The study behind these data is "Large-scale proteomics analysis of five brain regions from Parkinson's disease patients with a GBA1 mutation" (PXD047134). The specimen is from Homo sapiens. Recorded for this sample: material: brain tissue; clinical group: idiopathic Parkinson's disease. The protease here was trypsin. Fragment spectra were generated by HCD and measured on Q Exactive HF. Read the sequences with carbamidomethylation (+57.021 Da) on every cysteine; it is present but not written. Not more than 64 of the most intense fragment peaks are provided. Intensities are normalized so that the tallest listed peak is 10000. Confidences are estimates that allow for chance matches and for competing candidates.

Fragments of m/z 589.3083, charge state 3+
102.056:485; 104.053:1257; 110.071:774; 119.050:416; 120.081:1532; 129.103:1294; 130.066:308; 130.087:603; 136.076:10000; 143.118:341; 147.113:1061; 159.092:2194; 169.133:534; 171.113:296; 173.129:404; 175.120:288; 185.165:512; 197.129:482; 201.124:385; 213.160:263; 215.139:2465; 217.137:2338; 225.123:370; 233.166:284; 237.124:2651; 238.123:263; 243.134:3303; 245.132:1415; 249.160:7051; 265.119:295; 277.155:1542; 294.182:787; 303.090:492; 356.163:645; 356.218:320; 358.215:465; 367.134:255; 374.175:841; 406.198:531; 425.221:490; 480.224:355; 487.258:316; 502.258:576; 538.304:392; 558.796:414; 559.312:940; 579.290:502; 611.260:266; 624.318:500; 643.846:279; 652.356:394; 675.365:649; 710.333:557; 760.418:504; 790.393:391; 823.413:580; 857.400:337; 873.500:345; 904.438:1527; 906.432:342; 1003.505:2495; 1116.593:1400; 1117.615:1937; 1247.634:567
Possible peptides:
1. YIELMIVNDHLMFK	99%
Modifications: none
Formula: C82H128N18O21S2
Calculated mass: 1764.8943 Da
Explained intensity: 75%
Backbone bonds with an ion: 12 of 13
Organism: Homo sapiens
Fragment assignments:
imm. Y	136.08
a2	249.16
int IE	243.13
y8	1003.51
int IE-28	215.14
int LM-28	217.14
b2	277.16
imm. F	120.08
y7	904.44
int LM	245.13
y9	1116.59
y1-18	129.10
imm. M	104.05
y1	147.11
int ELM	374.18
y2	294.18
imm. H	110.07
y5	675.37
int ELM-18	356.16
y1-17	130.09
y8^2	502.26
y10	1247.63
b3	406.20
int IV-28	185.17
y10^2	624.32
y3	425.22
imm. E	102.06
int LMI	358.22
y9^2	558.80
y4	538.30
y6	790.39
int IE-18	225.12
int NDHL	480.22
int IEL	356.22
int IELM	487.26
int IV	213.16
int NDH	367.13